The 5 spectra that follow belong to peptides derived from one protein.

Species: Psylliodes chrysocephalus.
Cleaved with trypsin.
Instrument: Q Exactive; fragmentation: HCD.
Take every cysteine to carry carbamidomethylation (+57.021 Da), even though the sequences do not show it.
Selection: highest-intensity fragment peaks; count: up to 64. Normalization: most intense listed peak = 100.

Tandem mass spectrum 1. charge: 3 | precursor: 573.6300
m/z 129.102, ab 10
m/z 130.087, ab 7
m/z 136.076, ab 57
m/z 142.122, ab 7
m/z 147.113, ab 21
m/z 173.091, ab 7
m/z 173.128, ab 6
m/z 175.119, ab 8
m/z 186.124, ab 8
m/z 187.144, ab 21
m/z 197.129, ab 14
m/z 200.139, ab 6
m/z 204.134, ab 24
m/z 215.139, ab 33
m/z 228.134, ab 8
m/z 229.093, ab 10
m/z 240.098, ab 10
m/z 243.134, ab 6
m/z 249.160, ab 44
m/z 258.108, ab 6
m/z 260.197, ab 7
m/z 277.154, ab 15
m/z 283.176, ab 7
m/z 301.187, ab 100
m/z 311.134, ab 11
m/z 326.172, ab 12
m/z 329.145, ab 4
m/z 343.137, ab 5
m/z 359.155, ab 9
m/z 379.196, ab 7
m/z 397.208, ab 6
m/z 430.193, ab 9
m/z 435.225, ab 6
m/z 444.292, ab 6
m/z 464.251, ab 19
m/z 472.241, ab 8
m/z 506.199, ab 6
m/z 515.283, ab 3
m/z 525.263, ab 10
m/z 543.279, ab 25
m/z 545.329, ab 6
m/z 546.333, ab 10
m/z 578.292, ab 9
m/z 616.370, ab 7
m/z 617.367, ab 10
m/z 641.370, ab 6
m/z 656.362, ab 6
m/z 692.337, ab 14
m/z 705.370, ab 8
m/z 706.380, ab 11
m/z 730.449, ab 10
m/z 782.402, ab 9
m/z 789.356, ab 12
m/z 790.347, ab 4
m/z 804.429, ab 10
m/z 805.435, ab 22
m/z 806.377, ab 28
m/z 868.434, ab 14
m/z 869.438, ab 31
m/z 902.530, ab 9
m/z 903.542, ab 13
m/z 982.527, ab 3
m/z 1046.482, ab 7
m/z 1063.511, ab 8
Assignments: y3 at 301.19, imm(Y) at 136.08, b2 at 215.14, y7 at 806.38, b5 at 543.28, y2 at 204.13, a2 at 187.14, y1 at 147.11, y4 at 464.25, b2-H2O at 197.13, y6 at 692.34, b3-H2O at 326.17, y7-NH3 at 789.36, internal-EQA-H2O at 311.13, b5-H2O at 525.26, y1-H2O at 129.10, internal-NN at 229.09, internal-EQ-H2O at 240.10, internal-TEQA at 430.19, internal-TEQ at 359.16, y5 at 578.29, b8-H2O at 782.40, y2-H2O at 186.12, internal-LN at 228.13, b4 at 472.24, y10 at 1063.51, y1-NH3 at 130.09, y10-NH3 at 1046.48, y3-H2O at 283.18, internal-NNNY at 506.20, internal-LN-CO at 200.14, internal-EQ at 258.11, b6 at 656.36, internal-NNN at 343.14, internal-EQA at 329.15, a5 at 515.28
First choice: LTEQALGSLNNNYPGK (secure, 99%)

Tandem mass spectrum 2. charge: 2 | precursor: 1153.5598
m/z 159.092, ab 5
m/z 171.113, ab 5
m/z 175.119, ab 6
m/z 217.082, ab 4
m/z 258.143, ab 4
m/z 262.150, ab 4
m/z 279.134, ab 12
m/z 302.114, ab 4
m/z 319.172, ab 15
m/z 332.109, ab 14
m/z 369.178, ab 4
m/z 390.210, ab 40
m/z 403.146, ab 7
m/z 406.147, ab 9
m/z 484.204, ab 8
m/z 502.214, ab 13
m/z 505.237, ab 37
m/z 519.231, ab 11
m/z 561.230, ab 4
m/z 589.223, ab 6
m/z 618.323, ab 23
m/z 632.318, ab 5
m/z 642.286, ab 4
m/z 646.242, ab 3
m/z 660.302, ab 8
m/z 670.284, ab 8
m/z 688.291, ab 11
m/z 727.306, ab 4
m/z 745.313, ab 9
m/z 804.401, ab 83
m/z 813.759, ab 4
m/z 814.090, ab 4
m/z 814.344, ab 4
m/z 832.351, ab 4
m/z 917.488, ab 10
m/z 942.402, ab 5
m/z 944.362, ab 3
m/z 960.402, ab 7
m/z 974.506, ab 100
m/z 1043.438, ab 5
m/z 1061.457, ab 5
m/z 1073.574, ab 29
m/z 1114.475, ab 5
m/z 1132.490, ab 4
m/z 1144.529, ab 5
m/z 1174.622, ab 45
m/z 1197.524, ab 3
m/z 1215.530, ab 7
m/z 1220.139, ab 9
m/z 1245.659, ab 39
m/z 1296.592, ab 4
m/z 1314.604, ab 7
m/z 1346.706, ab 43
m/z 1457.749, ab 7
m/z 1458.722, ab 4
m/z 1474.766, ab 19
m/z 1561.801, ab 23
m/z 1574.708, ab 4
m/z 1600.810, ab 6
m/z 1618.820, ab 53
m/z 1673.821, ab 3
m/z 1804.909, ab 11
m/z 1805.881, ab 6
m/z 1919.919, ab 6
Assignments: y9 at 974.51, y7 at 804.40, y16 at 1618.82, y11 at 1174.62, y13 at 1346.71, y4 at 390.21, y12 at 1245.66, y5 at 505.24, y10 at 1073.57, y6 at 618.32, y15 at 1561.80, y14 at 1474.77, y3 at 319.17, internal-SED at 332.11, b5 at 502.21, y17 at 1804.91, b6 at 688.29, y8 at 917.49, b7 at 745.31, b6-H2O at 670.28, b5-H2O at 484.20, a6 at 660.30, y14-NH3 at 1457.75, internal-ASED at 403.15, b13-H2O at 1314.60, b12-H2O at 1215.53, b9 at 960.40, y18 at 1919.92, y1 at 175.12, y16-H2O at 1600.81, imm(W) at 159.09, b10 at 1061.46, b9-H2O at 942.40, b11-H2O at 1114.48, b2 at 171.11, b10-H2O at 1043.44, internal-DW at 302.11, b4-H2O at 369.18, b3 at 258.14, b11 at 1132.49, b8-H2O at 814.34, b8 at 832.35, internal-SE at 217.08, b7-H2O at 727.31, y2 at 262.15
First choice: VASEDWGSQTATVGIWIDAGSR (secure, 99%)

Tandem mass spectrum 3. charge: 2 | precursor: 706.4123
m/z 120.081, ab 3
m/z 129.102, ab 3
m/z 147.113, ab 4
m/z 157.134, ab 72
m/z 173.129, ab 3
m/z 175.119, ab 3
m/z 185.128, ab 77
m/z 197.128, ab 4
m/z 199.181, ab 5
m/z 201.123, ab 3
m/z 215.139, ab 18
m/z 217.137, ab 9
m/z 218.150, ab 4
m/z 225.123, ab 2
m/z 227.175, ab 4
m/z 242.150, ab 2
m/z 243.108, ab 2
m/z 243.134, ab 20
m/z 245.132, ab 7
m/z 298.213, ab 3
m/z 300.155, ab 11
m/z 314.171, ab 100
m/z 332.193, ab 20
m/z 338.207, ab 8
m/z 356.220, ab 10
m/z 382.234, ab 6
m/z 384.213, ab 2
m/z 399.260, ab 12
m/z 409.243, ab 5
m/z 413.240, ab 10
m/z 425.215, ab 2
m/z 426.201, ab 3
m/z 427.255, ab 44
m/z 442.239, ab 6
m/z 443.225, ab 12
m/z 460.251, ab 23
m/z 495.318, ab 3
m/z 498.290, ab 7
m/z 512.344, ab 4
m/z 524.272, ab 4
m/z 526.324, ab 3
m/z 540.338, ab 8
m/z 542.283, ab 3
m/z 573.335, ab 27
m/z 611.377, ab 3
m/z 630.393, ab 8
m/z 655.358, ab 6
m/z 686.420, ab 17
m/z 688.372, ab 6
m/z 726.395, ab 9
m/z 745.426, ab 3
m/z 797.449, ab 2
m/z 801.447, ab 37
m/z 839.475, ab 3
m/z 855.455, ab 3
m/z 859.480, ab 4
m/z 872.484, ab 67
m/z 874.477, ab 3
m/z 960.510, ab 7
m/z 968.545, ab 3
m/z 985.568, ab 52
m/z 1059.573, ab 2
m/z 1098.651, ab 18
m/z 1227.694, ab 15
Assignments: b3 at 314.17, b2 at 185.13, a2 at 157.13, y8 at 872.48, y9 at 985.57, b4 at 427.26, y7 at 801.45, y5 at 573.34, y4 at 460.25, internal-IE at 243.13, y3 at 332.19, y10 at 1098.65, internal-IE-CO at 215.14, y6 at 686.42, y11 at 1227.69, y4-NH3 at 443.23, a4 at 399.26, internal-LAD at 300.16, internal-IEI at 356.22, internal-ILAD at 413.24, internal-IEI-H2O at 338.21, b5 at 540.34, y4-H2O at 442.24, internal-IL-CO at 199.18, b4-H2O at 409.24, y1 at 147.11, internal-IL at 227.18, y2 at 218.15, a5 at 512.34, internal-ILA at 298.21, y1-H2O at 129.10, y2-NH3 at 201.12, b6 at 611.38, y9-NH3 at 968.55, y8-NH3 at 855.46, internal-QN at 243.11, internal-IQ at 242.15, internal-IE-H2O at 225.12
First choice: AIEILADIIQNAK (secure, 99%)

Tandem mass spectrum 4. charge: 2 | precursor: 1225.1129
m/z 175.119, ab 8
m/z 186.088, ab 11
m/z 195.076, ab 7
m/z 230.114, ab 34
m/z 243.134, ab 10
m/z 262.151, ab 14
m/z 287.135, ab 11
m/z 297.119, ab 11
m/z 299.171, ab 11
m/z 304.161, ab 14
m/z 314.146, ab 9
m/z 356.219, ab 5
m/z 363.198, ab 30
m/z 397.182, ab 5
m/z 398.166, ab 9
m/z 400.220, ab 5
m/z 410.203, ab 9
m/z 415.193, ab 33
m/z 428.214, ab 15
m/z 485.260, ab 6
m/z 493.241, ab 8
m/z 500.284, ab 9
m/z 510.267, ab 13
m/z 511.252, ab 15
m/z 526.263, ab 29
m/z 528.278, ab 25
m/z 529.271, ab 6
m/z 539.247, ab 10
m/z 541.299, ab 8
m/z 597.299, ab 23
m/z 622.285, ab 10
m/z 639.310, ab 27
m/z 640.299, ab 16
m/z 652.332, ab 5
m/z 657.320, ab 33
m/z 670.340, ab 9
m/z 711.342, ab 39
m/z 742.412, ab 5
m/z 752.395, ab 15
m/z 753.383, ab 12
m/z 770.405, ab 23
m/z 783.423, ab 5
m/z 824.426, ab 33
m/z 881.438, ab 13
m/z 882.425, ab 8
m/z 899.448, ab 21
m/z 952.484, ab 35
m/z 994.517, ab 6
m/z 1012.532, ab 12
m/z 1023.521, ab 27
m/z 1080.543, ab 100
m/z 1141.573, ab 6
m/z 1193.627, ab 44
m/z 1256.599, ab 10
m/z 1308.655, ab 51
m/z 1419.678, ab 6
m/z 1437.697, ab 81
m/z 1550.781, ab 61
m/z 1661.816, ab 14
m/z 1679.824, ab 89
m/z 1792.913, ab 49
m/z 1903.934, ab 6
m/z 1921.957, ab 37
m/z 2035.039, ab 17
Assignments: y10 at 1080.54, y15 at 1679.82, y13 at 1437.70, y14 at 1550.78, y12 at 1308.66, y16 at 1792.91, y11 at 1193.63, y6 at 711.34, y17 at 1921.96, y8 at 952.48, b2 at 230.11, b6 at 657.32, y7 at 824.43, b4 at 415.19, y3 at 363.20, y4 at 526.26, y9 at 1023.52, b6-H2O at 639.31, b5 at 528.28, y5 at 597.30, b7 at 770.41, b8 at 899.45, y18 at 2035.04, b6-NH3 at 640.30, internal-GQLE at 428.21, b7-H2O at 752.40, b5-NH3 at 511.25, y15-H2O at 1661.82, y2 at 262.15, b8-H2O at 881.44, b5-H2O at 510.27, b9 at 1012.53, b7-NH3 at 753.38, b3 at 287.14, internal-QG at 186.09, internal-GQL at 299.17, internal-LE at 243.13, b11 at 1256.60, b4-NH3 at 398.17, internal-QGQ at 314.15, a5 at 500.28, y1 at 175.12, b8-NH3 at 882.43, y17-H2O at 1903.93, y13-H2O at 1419.68, b9-H2O at 994.52, internal-LEIE at 485.26, b10 at 1141.57, internal-LEI at 356.22, b4-H2O at 397.18, a7 at 742.41
First choice: TQGQLEIEIEDLGAQLNAYTSR (secure, 99%)

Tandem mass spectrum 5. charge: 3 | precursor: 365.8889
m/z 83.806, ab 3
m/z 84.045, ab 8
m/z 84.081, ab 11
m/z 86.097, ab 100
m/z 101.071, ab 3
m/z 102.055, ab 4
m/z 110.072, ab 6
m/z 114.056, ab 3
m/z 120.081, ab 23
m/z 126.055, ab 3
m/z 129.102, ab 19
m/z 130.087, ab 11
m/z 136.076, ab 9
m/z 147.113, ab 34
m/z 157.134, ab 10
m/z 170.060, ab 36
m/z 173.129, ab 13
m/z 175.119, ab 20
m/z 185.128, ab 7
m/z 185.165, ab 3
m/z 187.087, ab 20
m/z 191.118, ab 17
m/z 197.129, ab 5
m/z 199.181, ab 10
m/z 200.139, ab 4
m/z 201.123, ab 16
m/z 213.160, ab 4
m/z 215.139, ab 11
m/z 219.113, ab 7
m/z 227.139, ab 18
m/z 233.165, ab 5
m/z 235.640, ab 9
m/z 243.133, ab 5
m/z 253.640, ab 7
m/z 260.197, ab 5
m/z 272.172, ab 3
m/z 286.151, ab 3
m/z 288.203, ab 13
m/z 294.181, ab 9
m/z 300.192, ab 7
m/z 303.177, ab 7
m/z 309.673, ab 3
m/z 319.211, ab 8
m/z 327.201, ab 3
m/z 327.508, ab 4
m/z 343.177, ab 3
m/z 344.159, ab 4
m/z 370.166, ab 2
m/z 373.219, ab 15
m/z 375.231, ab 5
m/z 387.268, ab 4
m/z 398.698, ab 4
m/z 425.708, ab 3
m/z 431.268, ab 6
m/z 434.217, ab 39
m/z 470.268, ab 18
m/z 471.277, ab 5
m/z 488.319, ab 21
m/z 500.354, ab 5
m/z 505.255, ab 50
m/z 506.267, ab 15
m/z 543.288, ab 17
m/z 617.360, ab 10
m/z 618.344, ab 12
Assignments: imm(L/I) at 86.10, y1 at 175.12, y4 at 470.27, b2 at 201.12, y3 at 373.22, a2 at 173.13, y4²⁺ at 235.64, internal-VPP at 294.18, b3 at 300.19, internal-VLN at 327.20
First choice: TVVLNVPPTR (probable, 95%)

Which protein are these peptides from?
Mitochondrial-processing peptidase subunit beta (PSYICH_LOCUS8300, A0A9P0CSJ0).

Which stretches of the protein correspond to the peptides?
TVVLNVPPTR (39-48), VASEDWGSQTATVGIWIDAGSR (58-79), TQGQLEIEIEDLGAQLNAYTSR (104-125), AIEILADIIQNAK (142-154), LTEQALGSLNNNYPGK (244-259).

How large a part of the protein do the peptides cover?
83 of 430 amino acid residues (19%).